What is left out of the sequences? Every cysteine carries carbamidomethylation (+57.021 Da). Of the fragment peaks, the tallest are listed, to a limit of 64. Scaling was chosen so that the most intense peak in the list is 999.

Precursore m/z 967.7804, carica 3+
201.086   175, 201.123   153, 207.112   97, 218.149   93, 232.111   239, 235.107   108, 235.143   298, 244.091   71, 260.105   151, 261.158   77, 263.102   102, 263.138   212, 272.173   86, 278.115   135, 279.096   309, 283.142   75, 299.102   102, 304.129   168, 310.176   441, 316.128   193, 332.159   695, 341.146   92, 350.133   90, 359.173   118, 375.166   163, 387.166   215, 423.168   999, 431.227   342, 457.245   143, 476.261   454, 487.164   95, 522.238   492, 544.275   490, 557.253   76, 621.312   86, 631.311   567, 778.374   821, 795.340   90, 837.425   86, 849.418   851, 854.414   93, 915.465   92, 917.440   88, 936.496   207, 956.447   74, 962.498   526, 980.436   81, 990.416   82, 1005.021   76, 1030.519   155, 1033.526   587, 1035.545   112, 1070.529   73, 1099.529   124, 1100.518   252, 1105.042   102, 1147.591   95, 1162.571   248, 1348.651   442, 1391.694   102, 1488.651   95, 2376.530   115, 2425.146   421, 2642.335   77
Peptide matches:
1. VYCVVGDGESTEGSIWEALAFSSFYK (high)
Elemental formula: C132H189N29O43S
Calculated monoisotopic mass: 2900.3215 Da
Precursor error: -0.7 ppm
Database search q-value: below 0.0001
Protein match: transketolase (A0A5K4F1T0)
Taxon: Schistosoma mansoni
Residues whose order the peaks leave open: V1-Y2, G6-I15, Y25-K26
Fragment assignments:
  201.086 internal EA
  201.123 internal SI
  207.112 internal FS-CO
  232.111 internal CV-CO
  235.107 internal FS
  235.143 a2+
  260.105 internal CV
  263.138 b2+
  310.176 y2+
  316.128 internal WE
  359.173 internal CVV
  387.166 internal WEA
  423.168 b3+
  457.245 y3+
  522.238 b4+
  544.275 y4+
  621.312 b5+
  631.311 y5+
  778.374 y6+
  849.418 y7+
  962.498 y8+
  1033.526 y9+
  1162.571 y10+
  1348.651 y11+

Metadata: Species: Schistosoma mansoni. The sample: material: male posterior third (back end); time: adult, 45 days after mouse infection; sex: male. Proteolysis was carried out with trypsin.